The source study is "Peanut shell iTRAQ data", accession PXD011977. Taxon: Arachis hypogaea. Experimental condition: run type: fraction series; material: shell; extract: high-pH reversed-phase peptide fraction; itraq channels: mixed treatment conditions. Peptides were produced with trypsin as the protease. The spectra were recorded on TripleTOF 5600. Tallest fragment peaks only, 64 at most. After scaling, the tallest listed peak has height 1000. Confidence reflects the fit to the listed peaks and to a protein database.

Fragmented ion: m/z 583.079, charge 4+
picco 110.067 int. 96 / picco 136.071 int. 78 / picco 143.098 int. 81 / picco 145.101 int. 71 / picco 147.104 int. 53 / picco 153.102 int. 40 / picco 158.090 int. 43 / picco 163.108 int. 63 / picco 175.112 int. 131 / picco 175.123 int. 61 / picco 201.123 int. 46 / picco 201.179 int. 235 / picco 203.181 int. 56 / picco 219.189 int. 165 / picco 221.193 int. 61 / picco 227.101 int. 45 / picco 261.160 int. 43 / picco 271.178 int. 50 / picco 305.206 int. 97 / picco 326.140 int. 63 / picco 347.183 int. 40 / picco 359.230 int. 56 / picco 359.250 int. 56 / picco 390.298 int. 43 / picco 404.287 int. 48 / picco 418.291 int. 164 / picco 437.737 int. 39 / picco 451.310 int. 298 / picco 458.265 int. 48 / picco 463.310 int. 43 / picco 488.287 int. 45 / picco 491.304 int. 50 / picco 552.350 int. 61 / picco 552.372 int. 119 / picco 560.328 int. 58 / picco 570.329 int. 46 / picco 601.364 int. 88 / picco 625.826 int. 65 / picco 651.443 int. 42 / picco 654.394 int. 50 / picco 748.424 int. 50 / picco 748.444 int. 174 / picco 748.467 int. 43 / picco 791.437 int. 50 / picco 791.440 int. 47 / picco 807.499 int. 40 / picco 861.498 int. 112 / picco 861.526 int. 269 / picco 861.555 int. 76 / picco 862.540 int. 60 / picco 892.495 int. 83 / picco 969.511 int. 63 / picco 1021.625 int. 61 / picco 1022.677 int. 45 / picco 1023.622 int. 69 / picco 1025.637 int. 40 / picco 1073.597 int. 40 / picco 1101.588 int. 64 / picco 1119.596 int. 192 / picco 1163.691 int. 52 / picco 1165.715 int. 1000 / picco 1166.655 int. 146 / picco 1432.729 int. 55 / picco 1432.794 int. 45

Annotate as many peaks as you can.
y1 451.31, y2 552.37, y3 651.44, b2 491.30, b4 791.44, b5 892.50, b7 1119.60, b8^2 625.83, y4-H2O 748.44, y5-H2O 861.53, b5-H2O^2 437.74, b7-H2O 1101.59, b10-H2O 1432.73, a2 463.31

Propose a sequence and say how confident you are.
[iTRAQ8plex]-SVYHTLNMLSLDVTK[iTRAQ8plex] (prob. 99%)

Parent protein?
V-type proton ATPase subunit a (Ahy_B03g068060, A0A445A8H3), residues 325 to 339; it is shared, with other genes numbering 1.

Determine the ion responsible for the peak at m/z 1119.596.
The ion at m/z 1119.596 is b7, corresponding to the first 7 residues (SVYHTLN), charge 1+.

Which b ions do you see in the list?
b2, b4, b5, b7 and b8.